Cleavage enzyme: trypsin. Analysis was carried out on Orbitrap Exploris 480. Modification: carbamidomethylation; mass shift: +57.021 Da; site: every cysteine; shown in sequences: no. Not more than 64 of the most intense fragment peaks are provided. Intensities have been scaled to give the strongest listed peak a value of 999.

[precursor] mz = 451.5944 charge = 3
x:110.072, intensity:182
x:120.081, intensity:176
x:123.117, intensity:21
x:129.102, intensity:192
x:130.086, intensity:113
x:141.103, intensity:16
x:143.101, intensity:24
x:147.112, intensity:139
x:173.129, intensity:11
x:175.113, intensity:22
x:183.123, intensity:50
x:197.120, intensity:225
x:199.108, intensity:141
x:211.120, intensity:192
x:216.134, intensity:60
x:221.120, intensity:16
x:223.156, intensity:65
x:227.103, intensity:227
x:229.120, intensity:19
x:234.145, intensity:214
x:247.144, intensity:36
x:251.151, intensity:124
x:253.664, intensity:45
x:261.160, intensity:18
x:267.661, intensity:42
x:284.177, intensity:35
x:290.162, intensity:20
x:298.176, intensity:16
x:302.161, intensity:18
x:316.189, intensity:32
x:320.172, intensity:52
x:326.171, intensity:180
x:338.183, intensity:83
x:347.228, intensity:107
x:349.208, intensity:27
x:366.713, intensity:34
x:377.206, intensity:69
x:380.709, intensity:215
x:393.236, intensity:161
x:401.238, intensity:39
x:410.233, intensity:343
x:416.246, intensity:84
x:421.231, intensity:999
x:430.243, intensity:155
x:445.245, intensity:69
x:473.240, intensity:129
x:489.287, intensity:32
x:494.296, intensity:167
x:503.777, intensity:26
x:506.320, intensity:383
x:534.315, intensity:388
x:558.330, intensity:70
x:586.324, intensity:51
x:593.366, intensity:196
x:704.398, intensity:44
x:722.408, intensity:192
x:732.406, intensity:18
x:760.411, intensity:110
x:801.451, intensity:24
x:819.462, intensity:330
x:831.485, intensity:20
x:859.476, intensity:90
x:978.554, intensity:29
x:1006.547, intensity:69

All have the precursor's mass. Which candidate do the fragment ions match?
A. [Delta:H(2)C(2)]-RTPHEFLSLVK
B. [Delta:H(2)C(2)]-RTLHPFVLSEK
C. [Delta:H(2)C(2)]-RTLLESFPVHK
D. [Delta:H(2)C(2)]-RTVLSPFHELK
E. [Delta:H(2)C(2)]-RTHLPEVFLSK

[Delta:H(2)C(2)]-RTHLPEVFLSK (E). Looking at matched b and y ions, we get 3 for A, 9 for B, 3 for C, 3 for D and 20 for E.

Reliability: highly likely
Labelled peaks:
147.112 y1
234.145 y2
347.228 y3
494.296 y4
593.366 y5
722.408 y6
819.462 y7
410.233 y7^2+
183.123 b1
421.231 b3
211.120 b3^2+
534.315 b4
267.661 b4^2+
316.189 b5^2+
760.411 b6
380.709 b6^2+
859.476 b7
430.243 b7^2+
1006.547 b8
503.777 b8^2+
129.102 y1-18
130.086 y1-17
216.134 y2-18
704.398 y6-18
801.451 y7-18
393.236 a3
506.320 a4
831.485 a7
978.554 a8
199.108 internal PE-28
223.156 internal HL-28
227.103 internal PE
229.120 internal EV
247.144 internal VF
251.151 internal HL
261.160 internal FL
326.171 internal PEV
473.240 internal PEVF
586.324 internal PEVFL
110.072 imm(H)
120.081 imm(F)